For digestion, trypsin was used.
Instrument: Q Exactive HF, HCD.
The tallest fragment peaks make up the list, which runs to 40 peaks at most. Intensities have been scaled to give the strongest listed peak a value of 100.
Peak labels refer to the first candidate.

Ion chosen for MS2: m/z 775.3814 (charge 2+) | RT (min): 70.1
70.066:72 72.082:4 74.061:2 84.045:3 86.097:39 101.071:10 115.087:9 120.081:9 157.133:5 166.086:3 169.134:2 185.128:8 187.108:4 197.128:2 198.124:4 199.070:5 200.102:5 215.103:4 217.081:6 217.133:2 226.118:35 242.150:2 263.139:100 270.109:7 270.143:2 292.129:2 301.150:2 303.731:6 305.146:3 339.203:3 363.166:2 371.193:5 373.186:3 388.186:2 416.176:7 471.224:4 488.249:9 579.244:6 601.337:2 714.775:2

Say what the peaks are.
166.086  y1 +F
263.139  y2 +P
488.249  y4 +PQ
601.337  y5 +L
217.081  b2 +DT
416.176  b4 +AQ
579.244  b5 +Y
373.186  y3-H2O
471.224  y4-NH3
199.070  b2-H2O
270.109  b3-H2O
198.124  internal PQ-CO
200.102  internal AQ
226.118  internal PQ
242.150  internal QL
292.129  internal QY
301.150  internal TAQ
339.203  internal QLP
363.166  internal AQY
371.193  internal IEQ
70.066  immonium P
74.061  immonium T
84.045  immonium E-H2O
86.097  immonium L/I
101.071  immonium Q
120.081  immonium F

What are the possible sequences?
DTAQYIEQLPQPF (near certain)

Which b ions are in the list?
b2, b4 and b5.

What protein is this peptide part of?
AlkP superfamily (MdoB) (R53137_KAKDMLNK_01349, A0ABN9YX52), residues 414 to 426; it is shared, with other genes numbering 1.

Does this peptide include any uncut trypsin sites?
Zero missed sites.

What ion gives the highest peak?
Identity of m/z 263.139: y2 - the last 2 residues (PF), charge 1+.